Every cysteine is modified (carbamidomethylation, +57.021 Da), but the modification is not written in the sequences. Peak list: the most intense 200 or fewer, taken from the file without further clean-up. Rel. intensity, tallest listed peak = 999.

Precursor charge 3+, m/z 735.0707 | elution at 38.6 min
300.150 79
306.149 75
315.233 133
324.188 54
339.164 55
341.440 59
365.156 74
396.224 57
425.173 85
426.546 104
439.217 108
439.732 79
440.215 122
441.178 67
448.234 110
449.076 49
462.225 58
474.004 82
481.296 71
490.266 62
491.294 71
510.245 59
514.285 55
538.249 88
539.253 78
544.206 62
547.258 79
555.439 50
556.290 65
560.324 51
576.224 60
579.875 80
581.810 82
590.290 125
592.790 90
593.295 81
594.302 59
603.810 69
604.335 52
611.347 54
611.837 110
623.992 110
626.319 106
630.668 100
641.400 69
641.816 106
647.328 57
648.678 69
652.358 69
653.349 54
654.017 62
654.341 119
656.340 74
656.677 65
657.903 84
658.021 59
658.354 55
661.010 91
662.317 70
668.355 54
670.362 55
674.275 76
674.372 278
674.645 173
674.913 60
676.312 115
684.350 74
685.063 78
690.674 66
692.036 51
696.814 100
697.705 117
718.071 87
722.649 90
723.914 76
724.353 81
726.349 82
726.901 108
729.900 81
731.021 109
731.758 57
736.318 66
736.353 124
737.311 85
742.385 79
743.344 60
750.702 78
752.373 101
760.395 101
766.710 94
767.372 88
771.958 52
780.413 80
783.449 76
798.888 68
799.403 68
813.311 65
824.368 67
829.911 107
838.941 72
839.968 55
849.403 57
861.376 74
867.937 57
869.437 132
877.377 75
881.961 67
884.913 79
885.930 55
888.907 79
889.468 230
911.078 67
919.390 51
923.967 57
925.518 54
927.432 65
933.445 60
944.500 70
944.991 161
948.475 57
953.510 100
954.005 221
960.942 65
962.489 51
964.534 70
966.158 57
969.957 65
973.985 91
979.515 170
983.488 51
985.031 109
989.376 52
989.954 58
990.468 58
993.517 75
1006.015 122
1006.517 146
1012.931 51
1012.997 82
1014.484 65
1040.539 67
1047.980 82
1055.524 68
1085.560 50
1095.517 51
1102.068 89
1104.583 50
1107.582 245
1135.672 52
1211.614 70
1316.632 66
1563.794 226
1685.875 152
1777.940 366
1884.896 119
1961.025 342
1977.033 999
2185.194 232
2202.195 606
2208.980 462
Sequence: IIAQTLDIDIQPHAPSLETK (0.90)
Mods: none; Monoisotopic mass: 2202.1896 Da; Bonds covered: 10 of 19; Measured neutral mass: 2202.190 Da
Matched peaks: 674.372 -> y6, 979.515 -> y9 +PHA, 490.266 -> y9++, 1107.582 -> y10 +Q, 668.355 -> y12++ +DI, 1563.794 -> y14 +DI, 838.941 -> y15++ +L, 1777.940 -> y16 +T, 889.468 -> y16++, 953.510 -> y17++ +Q, 1977.033 -> y18 +A, 729.900 -> b13++, 962.489 -> y9-NH3, 944.500 -> y17-H2O++, 944.991 -> y17-NH3++, 954.005 -> y17++ 13C

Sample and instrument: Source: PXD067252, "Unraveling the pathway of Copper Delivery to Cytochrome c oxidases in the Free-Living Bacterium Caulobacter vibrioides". organism=Caulobacter vibrioides NA1000. Conditions of this sample: strain: NA1000; material: whole cells. The peptides result from digestion with trypsin. Acquisition was done on timsTOF Pro.